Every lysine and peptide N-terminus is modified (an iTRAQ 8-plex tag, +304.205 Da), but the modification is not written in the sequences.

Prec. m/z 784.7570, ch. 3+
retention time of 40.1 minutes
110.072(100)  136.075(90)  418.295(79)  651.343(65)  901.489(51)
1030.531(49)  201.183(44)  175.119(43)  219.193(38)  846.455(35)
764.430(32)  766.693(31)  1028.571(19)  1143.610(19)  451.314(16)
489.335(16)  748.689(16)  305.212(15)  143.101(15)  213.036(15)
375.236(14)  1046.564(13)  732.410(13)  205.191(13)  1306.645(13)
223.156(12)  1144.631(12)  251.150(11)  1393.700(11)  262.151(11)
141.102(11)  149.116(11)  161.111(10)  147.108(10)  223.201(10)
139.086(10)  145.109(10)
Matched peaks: 175.119 y1 +R, 262.151 y2 +S, 375.236 y3 +I, 651.343 y5 +FE, 764.430 y6 +I, 901.489 y7 +H, 1030.531 y8 +E, 1143.610 y9 +I, 1393.700 y11 +SY, 418.295 b1 +L, 489.335 b2 +A, 732.410 b4 +QD, 846.455 b5 +N, 1046.564 b7 +LS, 1028.571 b7-H2O, 223.156 int. HI-CO, 251.150 int. HI, 110.072 imm(H), 136.075 imm(Y), 305.212 whole tag
First choice: LAQDNLSYIEHIFEISR (prob. 99%)
Modifications: only the fixed ones | Matched intensity: 71% | Bonds covered: 14 of 16 | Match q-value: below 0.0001 | Protein: Astrocytic phosphoprotein PEA-15 (A0A3Q1FWW5) | Precursor neutral mass: 2351.249 Da | Order not fixed by the main ion series: Q3-D4, F13-E14

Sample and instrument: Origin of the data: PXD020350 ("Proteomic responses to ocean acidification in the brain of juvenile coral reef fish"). This sample is of Acanthochromis polyacanthus origin. Experimental condition: material: whole brain; time: juvenile, 5 weeks old; extract: protein, tryptic peptides, SCX fractionated; mixed channels: control and elevated CO2 (short-term, long-term, inter-generational) for sensitive and tolerant parental phenotypes. The protein sample was treated with trypsin for digestion. The instrument in this experiment was Q Exactive HF.